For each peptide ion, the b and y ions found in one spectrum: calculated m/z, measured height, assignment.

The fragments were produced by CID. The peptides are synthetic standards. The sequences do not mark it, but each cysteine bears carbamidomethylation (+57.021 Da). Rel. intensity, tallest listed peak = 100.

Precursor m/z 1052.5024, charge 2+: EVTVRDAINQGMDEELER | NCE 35
417.246	14	y3
546.288	23	y4
585.336	11	b5
675.331	100	y5
700.362	43	b6
771.400	7	b7
790.358	11	y6
838.389	5	y14²⁺
844.383	2	b15²⁺
884.484	14	b8
887.923	11	y15²⁺
900.925	5	b16²⁺
921.398	5	y7
938.447	9	y16²⁺
965.447	2	b17²⁺
978.420	27	y8
987.981	59	y17²⁺
998.527	16	b9
1106.478	5	y9
1126.585	9	b10
1183.607	5	b11
1220.521	23	y10
1314.647	9	b12
1333.605	14	y11
1404.642	61	y12
1429.674	93	b13
1519.669	14	y13
1558.717	14	b14
1687.759	9	b15
1929.886	18	b17

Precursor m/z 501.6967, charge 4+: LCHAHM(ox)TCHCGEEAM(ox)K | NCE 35
274.122	8	b2
310.142	8	b5²⁺
365.185	3	y3
379.809	7	y9³⁺
383.660	5	b6²⁺
388.821	7	b9³⁺
411.181	8	b3
413.491	3	y10³⁺
420.665	15	y7²⁺
434.184	8	b7²⁺
442.165	10	b10³⁺
461.172	5	b11³⁺
462.503	3	y11³⁺
489.194	3	y8²⁺
494.228	5	y4
531.869	10	y13³⁺
547.201	7	b13³⁺
569.210	5	y9²⁺
570.880	12	b14³⁺
577.555	100	y14³⁺
582.728	20	b9²⁺
619.277	12	b5
619.891	10	b15³⁺
623.271	2	y5
630.898	42	y15³⁺
662.744	2	b10²⁺
680.292	10	y6
693.251	10	y11²⁺
755.776	2	b12²⁺
761.781	5	y12²⁺
820.297	2	b13²⁺
840.323	3	y7
855.816	7	b14²⁺

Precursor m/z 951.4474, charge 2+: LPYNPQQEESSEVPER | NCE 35
374.207	4	b3
401.214	64	y3
488.250	21	b4
500.283	26	y4
585.303	2	b5
629.325	5	y5
707.826	18	y12²⁺
713.362	4	b6
716.357	11	y6
764.847	9	y13²⁺
803.389	24	y7
841.420	6	b7
846.379	4	y14²⁺
894.905	41	y15²⁺
932.432	21	y8
970.463	4	b8
1061.475	25	y9
1099.505	6	b9
1186.537	2	b10
1189.533	17	y10
1273.570	2	b11
1317.592	6	y11
1402.612	11	b12
1414.645	100	y12
1501.681	29	b13
1528.687	21	y13
1691.751	8	y14
1727.776	2	b15

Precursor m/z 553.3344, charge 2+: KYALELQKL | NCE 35
260.197	28	y2
292.166	11	b2
363.203	8	b3
372.237	2	y6²⁺
388.255	7	y3
423.740	2	b7²⁺
476.287	27	b4
487.787	7	b8²⁺
489.287	2	y8²⁺
501.340	28	y4
605.329	34	b5
630.382	24	y5
718.413	38	b6
743.466	24	y6
814.503	72	y7
846.472	100	b7
974.567	15	b8
977.567	94	y8

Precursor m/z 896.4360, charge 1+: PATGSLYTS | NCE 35
270.145	3	b3
327.166	7	b4
370.161	3	y3
414.198	13	b5
483.245	2	y4
527.282	39	b6
570.277	3	y5
627.298	11	y6
690.346	100	b7
728.346	38	y7
791.393	77	b8
799.383	5	y8

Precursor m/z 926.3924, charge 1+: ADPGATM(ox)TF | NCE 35
513.230	3	b6
515.217	4	y4
660.266	13	b7
740.328	100	y7
761.313	22	b8

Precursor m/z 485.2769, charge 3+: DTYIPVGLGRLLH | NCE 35
156.077	3	y1
217.082	8	b2
380.145	5	b3
383.240	5	y7²⁺
432.774	2	y8²⁺
493.229	4	b4
538.346	24	y4
595.367	3	y5
619.374	100	y11²⁺
765.473	8	y7

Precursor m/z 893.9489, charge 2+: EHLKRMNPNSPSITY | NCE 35
380.193	12	b3
580.298	38	y5
604.304	4	b10²⁺
664.389	8	b5
667.330	15	y6
696.346	15	b12²⁺
704.356	8	y12²⁺
752.888	46	b13²⁺
760.898	15	y13²⁺
781.373	12	y7
795.429	23	b6
803.412	100	b14²⁺
829.428	50	y14²⁺
878.425	38	y8
909.472	69	b7
992.468	12	y9
1006.525	4	b8
1120.568	27	b9
1207.600	27	b10
1279.610	19	y11
1407.705	12	y12
1520.789	8	y13

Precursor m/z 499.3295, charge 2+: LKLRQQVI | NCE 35
231.170	2	y2
242.186	5	b2
355.270	2	b3
378.740	4	y6²⁺
384.248	7	b6²⁺
433.782	100	b7²⁺
442.787	20	y7²⁺
511.371	2	b4
639.430	2	b5
643.389	6	y5
756.473	25	y6
767.489	5	b6
866.557	2	b7

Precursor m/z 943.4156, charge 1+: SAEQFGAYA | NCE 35
416.178	2	b4
528.245	6	y5
563.246	6	b5
620.267	3	b6
656.304	8	y6
691.305	37	b7
785.346	5	y7
854.368	100	b8
856.384	1	y8

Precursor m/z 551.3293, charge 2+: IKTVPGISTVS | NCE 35
205.118	4	y2
242.186	3	b2
270.181	5	b5²⁺
343.234	1	b3
355.234	2	b7²⁺
393.198	13	y4
398.750	3	b8²⁺
442.302	48	b4
449.274	7	b9²⁺
494.787	4	y10²⁺
498.808	38	b10²⁺
506.282	3	y5
539.355	3	b5
563.304	2	y6
596.377	1	b6
660.356	100	y7
709.461	32	b7
759.425	1	y8
796.493	4	b8
860.472	5	y9
897.540	8	b9
988.567	1	y10
996.609	3	b10